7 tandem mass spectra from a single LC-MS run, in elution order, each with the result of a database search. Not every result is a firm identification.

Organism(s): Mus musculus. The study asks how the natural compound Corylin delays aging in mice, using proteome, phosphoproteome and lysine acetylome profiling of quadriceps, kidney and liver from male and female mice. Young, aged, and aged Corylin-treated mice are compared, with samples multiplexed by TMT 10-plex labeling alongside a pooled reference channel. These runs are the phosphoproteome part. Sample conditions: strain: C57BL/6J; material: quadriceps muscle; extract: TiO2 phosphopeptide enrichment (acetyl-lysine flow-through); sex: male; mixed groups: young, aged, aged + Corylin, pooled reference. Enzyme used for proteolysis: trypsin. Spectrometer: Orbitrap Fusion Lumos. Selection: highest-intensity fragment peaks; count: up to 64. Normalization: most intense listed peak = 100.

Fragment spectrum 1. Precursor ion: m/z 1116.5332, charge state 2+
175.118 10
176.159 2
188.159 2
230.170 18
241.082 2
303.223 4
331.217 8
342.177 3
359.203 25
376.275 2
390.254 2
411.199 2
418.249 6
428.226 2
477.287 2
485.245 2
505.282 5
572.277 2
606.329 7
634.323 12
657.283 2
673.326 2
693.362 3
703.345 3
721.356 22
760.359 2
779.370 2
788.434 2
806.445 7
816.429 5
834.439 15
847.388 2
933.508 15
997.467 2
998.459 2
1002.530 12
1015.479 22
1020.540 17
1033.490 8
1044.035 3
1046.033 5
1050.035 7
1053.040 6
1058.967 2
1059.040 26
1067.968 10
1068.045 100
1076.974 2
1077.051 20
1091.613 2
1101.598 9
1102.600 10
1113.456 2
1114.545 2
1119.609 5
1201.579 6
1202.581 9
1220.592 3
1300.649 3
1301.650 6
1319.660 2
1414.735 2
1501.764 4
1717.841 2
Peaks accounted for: y1 175.118, tag ion 230.170, a1 303.223, b1 331.217, y3-NH3 342.177, y3 359.203, a2 390.254, b2 418.249, y4-H3PO4 428.226, a3 477.287, y5-H3PO4 485.245, b3 505.282, y6-H3PO4 572.277, a4 606.329, b4 634.323, y7-H3PO4 673.326, a5 693.362, b5-H2O 703.345, b5 721.356, y8-H3PO4 760.359, a6 806.445, b6-H2O 816.429, b6 834.439, y9-H3PO4 847.388, b7 933.508, b8-H2O 1002.530, y11-H3PO4 1015.479, b8 1020.540, a9 1091.613, b9-H2O 1101.598, b9-H2O 13C 1102.600, y11 1113.456, y12-H3PO4 1114.545, b9 1119.609, y13-H3PO4 1201.579, y14-H3PO4 1300.649
Hits:
1) (tmt)-TSSESIVSVPASSTSGS(ph)PSR (99%)
Mods: a TMT 6/10/11-plex tag on the N-terminus and phosphorylation on S17 | Precursor mass error: -0.1 ppm | Matched intensity: 54% | Bonds covered: 11 of 19 | Species: Mus musculus

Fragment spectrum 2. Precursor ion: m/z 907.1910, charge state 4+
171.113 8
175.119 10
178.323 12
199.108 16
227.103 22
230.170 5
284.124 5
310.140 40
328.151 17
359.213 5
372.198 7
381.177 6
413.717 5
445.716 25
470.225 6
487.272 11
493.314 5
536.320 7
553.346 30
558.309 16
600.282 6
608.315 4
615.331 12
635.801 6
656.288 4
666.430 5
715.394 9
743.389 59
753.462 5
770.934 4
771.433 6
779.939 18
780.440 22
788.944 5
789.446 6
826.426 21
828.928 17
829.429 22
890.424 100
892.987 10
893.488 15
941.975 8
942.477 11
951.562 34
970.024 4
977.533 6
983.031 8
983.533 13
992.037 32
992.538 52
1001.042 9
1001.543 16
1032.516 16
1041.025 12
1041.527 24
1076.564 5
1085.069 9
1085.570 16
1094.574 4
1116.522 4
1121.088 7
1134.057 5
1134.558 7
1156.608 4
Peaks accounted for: PT-CO internal 171.113, y1 175.119, PT internal 199.108, PE internal 227.103, tag ion 230.170, GEP internal 284.124, PET-H2O internal 310.140, PET internal 328.151, b1 359.213, PETAA internal 470.225, b2 487.272, y5-NH3 536.320, y5 553.346, b3 558.309, b4 615.331, y6 666.430, a5 715.394, b5 743.389, y7 753.462, y15-H3PO4++ 779.939, y15-H3PO4++ 13C 780.440, b6-CH4SO 826.426, y15++ 828.928, y15++ 13C 829.429, b6 890.424, y17-H3PO4++ 892.987, y17-H3PO4++ 13C 893.488, y17++ 941.975, y17++ 13C 942.477, y9 951.562, y19-H3PO4++ 992.037, y19-H3PO4++ 13C 992.538, y19-NH3++ 1032.516, y19++ 1041.025, y19++ 13C 1041.527, y21-H3PO4++ 1085.069, y21-H3PO4++ 13C 1085.570, b8 1116.522, y21++ 1134.057, y21++ 13C 1134.558
Hits:
1) (tmt)-EQAGQM(ox)PETAAGEPTPEPPRTSS(ph)PTSLPPLAR (75%)
2) (tmt)-EQAGQM(ox)PETAAGEPTPEPPRTS(ph)SPTSLPPLAR (10%)
3) (tmt)-EQAGQM(ox)PETAAGEPTPEPPRT(ph)SSPTSLPPLAR (10%)
The fragments leave the site open.
Species: Mus musculus

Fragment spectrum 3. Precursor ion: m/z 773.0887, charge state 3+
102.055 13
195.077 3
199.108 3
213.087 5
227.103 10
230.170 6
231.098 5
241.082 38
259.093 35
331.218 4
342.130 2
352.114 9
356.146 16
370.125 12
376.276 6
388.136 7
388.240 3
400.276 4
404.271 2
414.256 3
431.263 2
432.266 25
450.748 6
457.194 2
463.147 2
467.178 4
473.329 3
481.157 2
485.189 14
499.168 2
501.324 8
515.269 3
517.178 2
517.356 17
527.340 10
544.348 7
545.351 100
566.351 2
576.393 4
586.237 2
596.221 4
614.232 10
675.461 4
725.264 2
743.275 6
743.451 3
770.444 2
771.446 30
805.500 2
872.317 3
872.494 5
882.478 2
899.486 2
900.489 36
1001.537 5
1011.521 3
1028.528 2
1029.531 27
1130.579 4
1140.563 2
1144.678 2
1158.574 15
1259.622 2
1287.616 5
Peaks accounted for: immonium E 102.055, tag ion 230.170, y1 376.276, b2 400.276, b4-H3PO4 566.351, y3 576.393, y4 675.461, y9 1144.678
Hits:
1) (tmt)-AVPS(ph)PSEPVPESGVVSIK(tmt) (70%)
2) (tmt)-AVPSPS(ph)EPVPESGVVSIK(tmt) (15%)
The fragments leave the site open.
Species: Mus musculus

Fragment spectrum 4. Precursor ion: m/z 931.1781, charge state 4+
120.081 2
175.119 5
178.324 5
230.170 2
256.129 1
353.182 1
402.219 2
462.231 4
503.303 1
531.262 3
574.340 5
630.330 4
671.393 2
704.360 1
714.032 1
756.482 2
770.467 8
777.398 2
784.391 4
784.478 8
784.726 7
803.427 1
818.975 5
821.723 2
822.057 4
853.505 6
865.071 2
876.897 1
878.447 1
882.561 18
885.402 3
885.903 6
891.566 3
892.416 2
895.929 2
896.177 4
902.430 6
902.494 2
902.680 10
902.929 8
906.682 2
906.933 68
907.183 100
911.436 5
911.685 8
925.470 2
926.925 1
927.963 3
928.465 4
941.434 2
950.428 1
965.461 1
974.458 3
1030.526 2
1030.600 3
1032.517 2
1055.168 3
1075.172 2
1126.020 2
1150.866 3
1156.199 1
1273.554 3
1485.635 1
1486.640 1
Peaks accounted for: immonium F 120.081, y1 175.119, tag ion 230.170, b2 402.219, y4 462.231, b3 531.262, b4 630.330, y6 704.360, b5 777.398, y7 803.427, y21+++ 821.723, y21+++ 13C 822.057, b6 878.447, y15++ 885.402, y15++ 13C 885.903, parent-H3PO4++++ 906.682, parent-NH3++++ 926.925, b15-H3PO4++ 927.963, b15-H3PO4++ 13C 928.465, b8-H3PO4 1032.517, y11 1273.554, y13 1485.635, y13 13C 1486.640
Hits:
1) (tmt)-GDEVFTAT(ph)EGRTHIEQRPDC(mmts)SSFVIESAER (50%)
2) (tmt)-GDEVFTATEGRT(ph)HIEQRPDC(mmts)SSFVIESAER (35%)
The fragments leave the site open.
Species: Mus musculus

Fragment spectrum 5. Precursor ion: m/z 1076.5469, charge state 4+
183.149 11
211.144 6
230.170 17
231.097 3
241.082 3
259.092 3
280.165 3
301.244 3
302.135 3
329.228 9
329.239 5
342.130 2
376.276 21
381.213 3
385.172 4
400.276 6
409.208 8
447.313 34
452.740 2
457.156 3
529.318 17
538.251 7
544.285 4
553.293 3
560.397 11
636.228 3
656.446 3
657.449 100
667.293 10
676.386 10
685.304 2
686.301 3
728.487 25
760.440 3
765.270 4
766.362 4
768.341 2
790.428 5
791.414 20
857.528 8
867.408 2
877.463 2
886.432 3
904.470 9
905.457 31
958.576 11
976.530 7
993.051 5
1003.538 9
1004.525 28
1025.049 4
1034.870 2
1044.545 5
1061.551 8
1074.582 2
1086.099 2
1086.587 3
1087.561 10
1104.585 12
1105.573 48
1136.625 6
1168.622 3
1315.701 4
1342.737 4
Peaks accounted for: PL-CO internal 183.149, PL internal 211.144, tag ion 230.170, ET internal 231.097, EE-H2O internal 241.082, EE internal 259.092, a1 301.244, AET internal 302.135, y4++ 329.228, b1 329.239, y1 376.276, PSAE internal 385.172, b2 400.276, y2 447.313, b3 529.318, y3 560.397, PLS(ph)EE internal 636.228, y4 657.449, b4 676.386, y5 728.487, PLS(ph)EEE internal 765.270, b5 790.428, y6 857.528, b6 904.470, y7 958.576, y15-CH4SO++ 993.051, b7 1003.538, y15++ 1025.049, y16++ 1074.582, b8-NH3 1087.561, b8 1104.585, y18-CH4SO++ 1136.625, y18++ 1168.622, y11 1342.737
Hits:
1) (tmt)-VAEFNNVTPLS(ph)EEEVTSVK(tmt)DM(ox)SPSAETEAPLAK(tmt) (70%)
2) (tmt)-VAEFNNVTPLSEEEVTS(ph)VK(tmt)DM(ox)SPSAETEAPLAK(tmt) (15%)
3) (tmt)-VAEFNNVTPLSEEEVT(ph)SVK(tmt)DM(ox)SPSAETEAPLAK(tmt) (5%)
The fragments leave the site open.
Species: Mus musculus

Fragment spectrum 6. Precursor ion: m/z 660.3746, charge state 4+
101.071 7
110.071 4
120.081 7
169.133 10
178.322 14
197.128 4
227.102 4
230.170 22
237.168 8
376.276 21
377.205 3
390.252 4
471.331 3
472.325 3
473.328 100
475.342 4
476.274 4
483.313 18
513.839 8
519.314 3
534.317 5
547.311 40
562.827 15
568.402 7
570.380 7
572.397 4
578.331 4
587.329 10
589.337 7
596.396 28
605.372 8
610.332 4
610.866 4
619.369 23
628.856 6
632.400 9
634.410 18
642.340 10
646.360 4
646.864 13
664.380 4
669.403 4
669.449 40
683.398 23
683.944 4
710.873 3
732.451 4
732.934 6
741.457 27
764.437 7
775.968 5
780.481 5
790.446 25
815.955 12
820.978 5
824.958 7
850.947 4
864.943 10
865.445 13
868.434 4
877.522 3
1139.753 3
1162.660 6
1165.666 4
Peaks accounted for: immonium Q 101.071, PV-CO internal 169.133, PV internal 197.128, tag ion 230.170, y2++ 237.168, y1 376.276, y2 473.328, b6-H3PO4++ 513.839, b5++ 534.317, b6++ 562.827, b7-H3PO4++ 570.380, y3 572.397, b7++ 619.369, b8-H3PO4++ 634.410, y4 669.449, b8++ 683.398, b9-H3PO4++ 683.944, b9++ 732.934, b10-H3PO4++ 741.457, y5-NH3 780.481, b10++ 790.446, b11-H3PO4++ 815.955, b11++ 864.943, b11++ 13C 865.445, b7-H3PO4 1139.753
Hits:
1) (tmt)-K(tmt)LSS(ph)IGIQVDC(mmts)IQPVPK(tmt) (55%)
2) (tmt)-K(tmt)LS(ph)SIGIQVDC(mmts)IQPVPK(tmt) (45%)
The fragments leave the site open.
Species: Mus musculus

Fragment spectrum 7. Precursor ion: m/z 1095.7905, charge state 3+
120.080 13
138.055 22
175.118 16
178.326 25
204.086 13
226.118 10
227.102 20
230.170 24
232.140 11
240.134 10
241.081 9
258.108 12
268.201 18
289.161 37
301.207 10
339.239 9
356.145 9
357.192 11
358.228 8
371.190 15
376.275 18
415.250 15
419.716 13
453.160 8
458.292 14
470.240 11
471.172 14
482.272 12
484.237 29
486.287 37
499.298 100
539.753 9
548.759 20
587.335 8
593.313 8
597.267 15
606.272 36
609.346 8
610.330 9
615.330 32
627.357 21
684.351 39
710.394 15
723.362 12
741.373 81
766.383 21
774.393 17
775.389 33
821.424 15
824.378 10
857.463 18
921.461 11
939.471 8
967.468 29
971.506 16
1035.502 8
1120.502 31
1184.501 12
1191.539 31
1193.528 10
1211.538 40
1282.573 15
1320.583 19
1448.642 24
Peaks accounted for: immonium F 120.080, y1 175.118, QP internal 226.118, PE internal 227.102, tag ion 230.170, y2 232.140, GAE internal 258.108, y3 289.161, b1 301.207, PEE internal 356.145, b2 358.228, LGAE internal 371.190, b3 415.250, a4 458.292, PEED internal 471.172, y5-NH3 482.272, b4 486.287, y5 499.298, a5 587.335, y6-NH3 610.330, b5 615.330, y6 627.357, b6-H3PO4 684.351, y7-CH4SO 710.394, b7-H3PO4 741.373, y7 774.393, y8-CH4SO 857.463, y8 921.461, b9-H3PO4 967.468, y9-CH4SO 971.506, y9 1035.502, y10-CH4SO 1120.502, y10 1184.501, y11-CH4SO 1191.539, b11-H3PO4 1211.538, b12-H3PO4 1282.573, y12-CH4SO 1320.583, y14-CH4SO 1448.642
Hits:
1) (tmt)-AGGAES(ph)GPEEDALS(ph)LGAEAC(mmts)NFM(ox)QPLGGR (99%)
Mods: a TMT 6/10/11-plex tag on the N-terminus, phosphorylation on S6, phosphorylation on S14, methylthio (MMTS) blocking on C20 and oxidation on M23 | Precursor mass error: +2.0 ppm | Matched intensity: 68% | Bonds covered: 14 of 28 | Species: Mus musculus